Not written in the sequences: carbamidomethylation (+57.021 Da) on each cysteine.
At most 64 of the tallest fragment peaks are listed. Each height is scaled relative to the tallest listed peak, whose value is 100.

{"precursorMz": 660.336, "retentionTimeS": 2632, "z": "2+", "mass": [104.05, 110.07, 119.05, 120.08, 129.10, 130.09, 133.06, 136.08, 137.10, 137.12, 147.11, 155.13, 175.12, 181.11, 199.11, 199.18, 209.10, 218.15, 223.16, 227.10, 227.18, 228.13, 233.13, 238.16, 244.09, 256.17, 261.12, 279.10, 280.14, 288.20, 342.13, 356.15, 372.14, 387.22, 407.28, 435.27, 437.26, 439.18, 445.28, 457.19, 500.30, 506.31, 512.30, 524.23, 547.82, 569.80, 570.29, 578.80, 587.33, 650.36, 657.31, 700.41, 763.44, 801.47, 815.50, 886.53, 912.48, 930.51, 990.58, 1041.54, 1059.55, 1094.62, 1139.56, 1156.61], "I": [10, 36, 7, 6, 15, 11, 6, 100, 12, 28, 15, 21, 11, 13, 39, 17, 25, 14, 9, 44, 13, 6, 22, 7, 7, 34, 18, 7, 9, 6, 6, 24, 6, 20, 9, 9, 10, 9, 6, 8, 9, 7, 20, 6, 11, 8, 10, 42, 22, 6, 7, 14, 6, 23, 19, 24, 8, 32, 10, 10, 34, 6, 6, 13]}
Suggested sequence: YPEETLSLMTK[Label:13C(6)15N(2)]
Chance of being right: 99%
Next best: none
Modified residues: a heavy SILAC label on K11
Share of listed intensity explained: 60%
Cleavages seen: 10 of 10
Protein match: DNA-dependent protein kinase catalytic subunit (PRKDC, P78527)
Observed mass: 1318.657 Da
Peaks accounted for:
mz,ion
155.13,y(1)
256.17,y(2)
387.22,y(3)
500.30,y(4)
587.33,y(5)
700.41,y(6)
801.47,y(7)
930.51,y(8)
1059.55,y(9)
1156.61,y(10)
578.80,y(10)^2+
261.12,b(2)
137.12,y(1)-18
238.16,y(2)-18
912.48,y(8)-18
1041.54,y(9)-18
1139.56,y(10)-17
569.80,y(10)-18^2+
570.29,y(10)-17^2+
233.13,a(2)
199.11,int PE-28
227.10,int PE
356.15,int PEE
457.19,int PEET
657.31,int PEETLS
104.05,imm M
136.08,imm Y

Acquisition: In terms of species, the sample is from Homo sapiens. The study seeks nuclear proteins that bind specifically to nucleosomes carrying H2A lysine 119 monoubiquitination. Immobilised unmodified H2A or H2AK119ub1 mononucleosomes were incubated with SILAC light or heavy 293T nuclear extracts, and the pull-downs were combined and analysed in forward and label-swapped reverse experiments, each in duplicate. Digestion of the proteins employed trypsin. Fragmentation by HCD; spectra measured on Q Exactive.